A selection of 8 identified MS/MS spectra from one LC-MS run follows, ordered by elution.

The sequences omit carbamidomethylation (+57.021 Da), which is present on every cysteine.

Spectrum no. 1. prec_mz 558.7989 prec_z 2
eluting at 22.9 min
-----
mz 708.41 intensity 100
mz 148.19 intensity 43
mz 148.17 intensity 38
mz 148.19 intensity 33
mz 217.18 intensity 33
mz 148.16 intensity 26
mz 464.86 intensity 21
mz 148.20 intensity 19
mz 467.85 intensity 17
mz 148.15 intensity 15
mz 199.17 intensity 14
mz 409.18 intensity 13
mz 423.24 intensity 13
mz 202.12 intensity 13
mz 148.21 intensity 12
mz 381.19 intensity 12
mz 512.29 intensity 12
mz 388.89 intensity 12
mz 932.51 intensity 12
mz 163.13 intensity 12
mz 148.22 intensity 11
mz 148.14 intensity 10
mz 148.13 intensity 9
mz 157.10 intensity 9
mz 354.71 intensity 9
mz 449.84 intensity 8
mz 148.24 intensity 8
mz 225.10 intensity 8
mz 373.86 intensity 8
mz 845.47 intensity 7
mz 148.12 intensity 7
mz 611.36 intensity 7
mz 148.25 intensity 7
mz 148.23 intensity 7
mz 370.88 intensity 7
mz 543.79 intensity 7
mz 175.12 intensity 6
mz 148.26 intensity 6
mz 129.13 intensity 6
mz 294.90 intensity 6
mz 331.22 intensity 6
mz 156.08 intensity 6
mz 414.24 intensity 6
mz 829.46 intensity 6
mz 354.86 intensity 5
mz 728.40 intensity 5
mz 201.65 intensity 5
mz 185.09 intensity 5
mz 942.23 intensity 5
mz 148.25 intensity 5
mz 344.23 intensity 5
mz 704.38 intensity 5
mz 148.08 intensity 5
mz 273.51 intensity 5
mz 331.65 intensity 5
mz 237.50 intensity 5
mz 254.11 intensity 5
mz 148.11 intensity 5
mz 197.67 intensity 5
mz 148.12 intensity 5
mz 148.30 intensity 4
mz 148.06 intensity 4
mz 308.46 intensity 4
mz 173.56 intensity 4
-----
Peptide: SPSHPVHLSR
Confidence: 99%
Calculated monoisotopic mass: 1115.5836 Da
Interpreted peaks:
175.12 y1
512.29 y4
611.36 y5
708.41 y6
354.71 y6 2+
845.47 y7
423.24 y7 2+
932.51 y8
185.09 b2
409.18 b4
414.24 y7-H2O 2+
254.11 b3-H2O
157.10 a2
381.19 a4

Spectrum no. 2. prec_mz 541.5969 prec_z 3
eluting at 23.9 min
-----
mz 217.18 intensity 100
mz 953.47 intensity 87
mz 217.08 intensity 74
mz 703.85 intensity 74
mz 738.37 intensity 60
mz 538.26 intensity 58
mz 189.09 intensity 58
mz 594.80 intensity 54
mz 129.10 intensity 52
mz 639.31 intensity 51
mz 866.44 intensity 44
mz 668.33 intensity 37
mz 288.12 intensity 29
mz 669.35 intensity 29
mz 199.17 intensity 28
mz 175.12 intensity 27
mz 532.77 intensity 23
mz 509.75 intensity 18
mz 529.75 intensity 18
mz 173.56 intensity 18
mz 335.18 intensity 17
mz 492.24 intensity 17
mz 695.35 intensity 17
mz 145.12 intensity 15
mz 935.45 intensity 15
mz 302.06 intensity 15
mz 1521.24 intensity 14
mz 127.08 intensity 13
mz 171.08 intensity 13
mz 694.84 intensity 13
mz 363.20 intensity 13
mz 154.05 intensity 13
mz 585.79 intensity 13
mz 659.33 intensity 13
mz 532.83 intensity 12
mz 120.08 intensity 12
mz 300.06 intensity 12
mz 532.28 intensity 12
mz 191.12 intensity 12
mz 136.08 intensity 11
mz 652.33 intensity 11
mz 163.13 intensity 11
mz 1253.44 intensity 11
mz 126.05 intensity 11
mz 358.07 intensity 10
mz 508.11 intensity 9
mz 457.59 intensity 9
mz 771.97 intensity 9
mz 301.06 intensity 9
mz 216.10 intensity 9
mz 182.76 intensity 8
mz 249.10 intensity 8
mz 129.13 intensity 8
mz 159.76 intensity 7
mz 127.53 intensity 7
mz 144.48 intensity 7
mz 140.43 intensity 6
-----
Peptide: SEAFLGPHDHSNRR
Confidence: 99%
Calculated monoisotopic mass: 1621.7710 Da
Interpreted peaks:
175.12 y1
669.35 y5
335.18 y5 2+
509.75 y8 2+
538.26 y9 2+
594.80 y10 2+
668.33 y11 2+
703.85 y12 2+
217.08 b2
288.12 b3
529.75 y9-NH3 2+
585.79 y10-H2O 2+
659.33 y11-H2O 2+
694.84 y12-H2O 2+
189.09 a2
120.08 imm(F)
695.35 y12-H2O 2+ iso1

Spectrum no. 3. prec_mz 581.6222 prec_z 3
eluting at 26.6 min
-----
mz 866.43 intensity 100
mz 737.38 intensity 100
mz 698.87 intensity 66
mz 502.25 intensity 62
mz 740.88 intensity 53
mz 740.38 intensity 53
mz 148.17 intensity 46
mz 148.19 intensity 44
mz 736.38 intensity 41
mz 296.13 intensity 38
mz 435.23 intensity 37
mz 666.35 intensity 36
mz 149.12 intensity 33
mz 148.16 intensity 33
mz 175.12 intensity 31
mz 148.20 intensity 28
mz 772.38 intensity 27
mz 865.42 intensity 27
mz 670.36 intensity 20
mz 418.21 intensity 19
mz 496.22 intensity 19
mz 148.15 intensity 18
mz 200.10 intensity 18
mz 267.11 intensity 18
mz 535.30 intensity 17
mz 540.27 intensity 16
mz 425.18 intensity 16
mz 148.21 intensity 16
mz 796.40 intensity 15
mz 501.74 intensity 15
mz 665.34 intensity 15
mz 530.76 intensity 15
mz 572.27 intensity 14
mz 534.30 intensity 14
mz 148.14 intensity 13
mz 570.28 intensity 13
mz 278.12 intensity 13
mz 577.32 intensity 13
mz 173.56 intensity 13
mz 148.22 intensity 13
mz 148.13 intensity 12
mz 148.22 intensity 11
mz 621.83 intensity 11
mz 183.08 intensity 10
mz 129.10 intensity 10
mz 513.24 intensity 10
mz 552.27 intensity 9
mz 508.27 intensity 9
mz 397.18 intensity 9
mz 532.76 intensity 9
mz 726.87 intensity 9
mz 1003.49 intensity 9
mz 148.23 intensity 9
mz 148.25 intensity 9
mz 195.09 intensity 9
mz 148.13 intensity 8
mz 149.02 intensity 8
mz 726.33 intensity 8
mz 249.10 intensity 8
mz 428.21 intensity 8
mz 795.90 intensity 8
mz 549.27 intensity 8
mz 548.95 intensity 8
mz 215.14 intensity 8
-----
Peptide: AQM[+15.9949]GPYAFQRPPHAR
Confidence: 90%
Calculated monoisotopic mass: 1741.8471 Da
Interpreted peaks:
175.12 y1
577.32 y5
621.83 y10 2+
670.36 y11 2+
698.87 y12 2+
772.38 y13 2+
200.10 b2
740.38 y13-CH4SO 2+
183.08 b2-NH3
740.88 y13-CH4SO 2+ iso1

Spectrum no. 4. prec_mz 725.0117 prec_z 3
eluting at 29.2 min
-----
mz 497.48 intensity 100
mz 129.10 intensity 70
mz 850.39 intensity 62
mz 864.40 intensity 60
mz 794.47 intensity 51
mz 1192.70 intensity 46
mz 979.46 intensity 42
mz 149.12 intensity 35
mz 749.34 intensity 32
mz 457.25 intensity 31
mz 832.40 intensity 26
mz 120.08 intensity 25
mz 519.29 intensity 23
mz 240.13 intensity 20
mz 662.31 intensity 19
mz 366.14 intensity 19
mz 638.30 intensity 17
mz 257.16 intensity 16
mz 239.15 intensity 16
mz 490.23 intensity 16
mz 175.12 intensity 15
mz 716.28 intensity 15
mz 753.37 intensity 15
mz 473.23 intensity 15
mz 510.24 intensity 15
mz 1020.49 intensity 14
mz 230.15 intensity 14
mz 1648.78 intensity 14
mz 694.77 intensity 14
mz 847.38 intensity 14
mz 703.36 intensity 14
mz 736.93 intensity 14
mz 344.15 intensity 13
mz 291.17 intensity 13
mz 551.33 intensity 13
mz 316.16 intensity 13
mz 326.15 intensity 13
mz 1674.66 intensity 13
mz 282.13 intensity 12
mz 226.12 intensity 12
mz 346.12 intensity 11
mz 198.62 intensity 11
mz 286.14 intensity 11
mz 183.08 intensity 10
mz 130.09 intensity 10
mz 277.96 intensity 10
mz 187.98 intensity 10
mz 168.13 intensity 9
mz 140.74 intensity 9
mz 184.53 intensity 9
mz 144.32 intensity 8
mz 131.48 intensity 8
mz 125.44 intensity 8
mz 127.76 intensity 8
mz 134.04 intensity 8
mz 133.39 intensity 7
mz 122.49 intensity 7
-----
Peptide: TKSETGVEFSSGITSNQESGK
Confidence: 99%
Calculated monoisotopic mass: 2172.0182 Da
Interpreted peaks:
291.17 y3
662.31 y6
749.34 y7
850.39 y8
1020.49 y10
864.40 y17 2+
230.15 b2
703.36 b7
832.40 b8
979.46 b9
490.23 b9 2+
129.10 y1-H2O
130.09 y1-NH3
473.23 y9-H2O 2+
286.14 internal GVE
120.08 imm(F)

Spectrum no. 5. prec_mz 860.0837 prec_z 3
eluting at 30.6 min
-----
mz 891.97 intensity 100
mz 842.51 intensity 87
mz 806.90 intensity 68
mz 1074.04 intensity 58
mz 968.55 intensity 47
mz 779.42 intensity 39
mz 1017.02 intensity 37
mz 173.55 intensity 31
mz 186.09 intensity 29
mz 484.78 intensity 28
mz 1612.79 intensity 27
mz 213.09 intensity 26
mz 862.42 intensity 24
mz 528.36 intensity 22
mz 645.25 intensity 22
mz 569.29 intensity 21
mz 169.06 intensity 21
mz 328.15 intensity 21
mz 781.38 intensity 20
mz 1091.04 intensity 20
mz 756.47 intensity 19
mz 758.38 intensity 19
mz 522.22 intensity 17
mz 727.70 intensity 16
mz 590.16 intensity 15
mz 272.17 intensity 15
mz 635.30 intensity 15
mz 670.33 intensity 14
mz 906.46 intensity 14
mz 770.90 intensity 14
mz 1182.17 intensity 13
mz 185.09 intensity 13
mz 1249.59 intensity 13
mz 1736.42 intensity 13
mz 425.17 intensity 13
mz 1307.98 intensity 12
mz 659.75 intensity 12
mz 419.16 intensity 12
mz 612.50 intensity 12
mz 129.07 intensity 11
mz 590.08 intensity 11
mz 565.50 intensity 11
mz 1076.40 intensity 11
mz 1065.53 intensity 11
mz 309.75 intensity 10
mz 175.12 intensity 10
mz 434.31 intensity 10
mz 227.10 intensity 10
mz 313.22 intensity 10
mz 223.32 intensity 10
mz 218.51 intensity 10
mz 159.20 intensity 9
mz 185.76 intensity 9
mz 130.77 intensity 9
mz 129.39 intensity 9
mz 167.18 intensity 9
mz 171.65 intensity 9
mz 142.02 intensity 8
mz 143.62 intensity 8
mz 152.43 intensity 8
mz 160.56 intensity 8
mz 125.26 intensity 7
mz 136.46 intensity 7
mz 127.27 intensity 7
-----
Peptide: GQPDPETIQPGPDYDPDLDKKPR
Confidence: 90%
Calculated monoisotopic mass: 2577.2347 Da
Interpreted peaks:
175.12 y1
272.17 y2
528.36 y4
756.47 y6
968.55 y8
484.78 y8 2+
758.38 y13 2+
1612.79 y14
806.90 y14 2+
1091.04 y19 2+
186.09 b2
862.42 y15-NH3 2+
169.06 b2-NH3
328.15 internal PET
569.29 internal PETIQ
645.25 internal PGPDYD

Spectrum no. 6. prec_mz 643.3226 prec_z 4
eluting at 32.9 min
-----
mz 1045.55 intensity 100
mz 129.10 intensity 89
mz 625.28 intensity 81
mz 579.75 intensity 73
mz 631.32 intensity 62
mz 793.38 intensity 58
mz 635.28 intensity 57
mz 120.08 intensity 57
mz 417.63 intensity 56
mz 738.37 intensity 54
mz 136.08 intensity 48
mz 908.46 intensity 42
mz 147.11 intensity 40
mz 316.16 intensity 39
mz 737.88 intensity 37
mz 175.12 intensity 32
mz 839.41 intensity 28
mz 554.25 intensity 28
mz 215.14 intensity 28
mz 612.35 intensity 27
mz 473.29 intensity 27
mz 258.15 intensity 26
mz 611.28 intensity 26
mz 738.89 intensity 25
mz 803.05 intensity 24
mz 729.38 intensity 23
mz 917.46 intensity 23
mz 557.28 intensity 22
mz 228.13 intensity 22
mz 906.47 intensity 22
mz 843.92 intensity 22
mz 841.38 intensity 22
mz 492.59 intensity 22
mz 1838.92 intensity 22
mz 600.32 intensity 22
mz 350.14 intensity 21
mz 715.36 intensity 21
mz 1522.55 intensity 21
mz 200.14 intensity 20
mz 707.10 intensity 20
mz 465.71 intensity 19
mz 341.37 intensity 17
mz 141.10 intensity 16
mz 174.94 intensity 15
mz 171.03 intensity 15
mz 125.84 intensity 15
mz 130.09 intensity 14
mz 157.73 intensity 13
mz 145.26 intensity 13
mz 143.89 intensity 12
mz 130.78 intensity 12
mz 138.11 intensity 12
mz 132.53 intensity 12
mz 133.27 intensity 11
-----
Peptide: KFRPELYQHFQQETIADYEK
Confidence: 90%
Calculated monoisotopic mass: 2569.2601 Da
Interpreted peaks:
147.11 y1
554.25 y4
625.28 y5
738.37 y6
839.41 y7
600.32 b9 2+
737.88 b11 2+
129.10 y1-H2O
130.09 y1-NH3
258.15 y2-H2O
1045.55 b8-NH3
729.38 b11-NH3 2+
350.14 internal ADY
120.08 imm(F)
136.08 imm(Y)

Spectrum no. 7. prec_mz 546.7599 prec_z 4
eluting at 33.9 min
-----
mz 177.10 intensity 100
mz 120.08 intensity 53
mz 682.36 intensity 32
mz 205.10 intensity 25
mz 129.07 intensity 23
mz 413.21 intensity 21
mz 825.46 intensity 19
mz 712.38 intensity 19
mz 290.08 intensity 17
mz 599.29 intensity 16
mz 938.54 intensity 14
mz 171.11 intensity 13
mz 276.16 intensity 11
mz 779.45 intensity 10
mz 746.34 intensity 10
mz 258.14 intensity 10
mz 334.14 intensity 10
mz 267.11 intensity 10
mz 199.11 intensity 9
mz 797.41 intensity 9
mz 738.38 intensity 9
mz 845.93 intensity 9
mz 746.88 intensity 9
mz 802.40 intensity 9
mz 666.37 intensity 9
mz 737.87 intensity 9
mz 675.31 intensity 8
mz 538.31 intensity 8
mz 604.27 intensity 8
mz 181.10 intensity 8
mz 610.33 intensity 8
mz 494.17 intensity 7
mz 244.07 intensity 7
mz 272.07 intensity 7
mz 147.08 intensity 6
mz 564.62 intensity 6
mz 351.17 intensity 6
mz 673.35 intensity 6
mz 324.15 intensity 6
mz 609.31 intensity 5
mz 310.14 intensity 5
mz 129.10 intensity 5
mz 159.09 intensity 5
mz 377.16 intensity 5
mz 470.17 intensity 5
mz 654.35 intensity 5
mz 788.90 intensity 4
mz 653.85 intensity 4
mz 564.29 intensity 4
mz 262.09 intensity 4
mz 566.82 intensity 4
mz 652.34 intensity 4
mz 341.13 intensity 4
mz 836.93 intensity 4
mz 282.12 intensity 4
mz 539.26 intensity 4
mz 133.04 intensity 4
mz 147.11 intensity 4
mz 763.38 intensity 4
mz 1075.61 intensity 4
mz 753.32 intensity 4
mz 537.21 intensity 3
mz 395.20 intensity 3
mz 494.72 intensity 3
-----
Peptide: GFECPTEGSSGHLLLWHEK
Confidence: 99%
Calculated monoisotopic mass: 2183.0106 Da
Interpreted peaks:
147.11 y1
276.16 y2
413.21 y3
599.29 y4
712.38 y5
825.46 y6
938.54 y7
1075.61 y8
538.31 y8 2+
566.82 y9 2+
610.33 y10 2+
653.85 y11 2+
682.36 y12 2+
746.88 y13 2+
797.41 y14 2+
845.93 y15 2+
564.29 y15 3+
205.10 b2
334.14 b3
494.17 b4
129.10 y1-H2O
258.14 y2-H2O
395.20 y3-H2O
673.35 y12-H2O 2+
737.87 y13-H2O 2+
836.93 y15-H2O 2+
177.10 a2
171.11 internal PT-CO
181.10 internal PT-H2O
199.11 internal PT
262.09 internal EC-CO
267.11 internal HE
272.07 internal EC-H2O
282.12 internal SGH
290.08 internal EC
324.15 internal WH
120.08 imm(F)
133.04 imm(C(cam))
159.09 imm(W)
564.62 y15 3+ iso1
654.35 y11 2+ iso1
738.38 y13-H2O 2+ iso1

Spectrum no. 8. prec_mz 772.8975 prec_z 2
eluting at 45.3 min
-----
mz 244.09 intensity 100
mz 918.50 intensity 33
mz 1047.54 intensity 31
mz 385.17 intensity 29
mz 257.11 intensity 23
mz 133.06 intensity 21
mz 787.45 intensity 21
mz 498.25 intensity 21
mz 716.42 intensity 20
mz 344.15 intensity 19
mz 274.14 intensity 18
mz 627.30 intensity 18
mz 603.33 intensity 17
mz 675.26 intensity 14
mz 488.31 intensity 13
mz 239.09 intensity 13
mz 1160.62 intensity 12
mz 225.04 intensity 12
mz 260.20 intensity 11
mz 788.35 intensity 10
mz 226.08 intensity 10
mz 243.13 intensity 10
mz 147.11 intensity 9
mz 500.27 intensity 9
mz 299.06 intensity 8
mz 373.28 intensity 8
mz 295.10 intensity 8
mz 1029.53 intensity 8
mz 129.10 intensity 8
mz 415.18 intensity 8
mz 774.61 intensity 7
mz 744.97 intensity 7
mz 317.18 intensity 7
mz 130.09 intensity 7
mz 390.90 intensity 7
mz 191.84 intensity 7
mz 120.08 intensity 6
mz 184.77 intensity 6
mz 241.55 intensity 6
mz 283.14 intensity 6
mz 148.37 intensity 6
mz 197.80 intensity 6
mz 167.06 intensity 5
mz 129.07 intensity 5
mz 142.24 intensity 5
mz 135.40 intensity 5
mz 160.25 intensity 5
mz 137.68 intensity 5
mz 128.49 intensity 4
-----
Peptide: [+42.0106]-VDQIEMALDDIIK
Confidence: 99%
Calculated monoisotopic mass: 1543.7804 Da
Interpreted peaks:
147.11 y1
260.20 y2
373.28 y3
488.31 y4
603.33 y5
716.42 y6
787.45 y7
918.50 y8
1047.54 y9
1160.62 y10
257.11 b2
385.17 b3
498.25 b4
627.30 b5
129.10 y1-H2O
130.09 y1-NH3
1029.53 y9-H2O
243.13 internal IE
244.09 internal DQ
344.15 internal LDD
415.18 internal ALDD

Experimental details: The proteins were cleaved with trypsin. Data were collected on Orbitrap Fusion.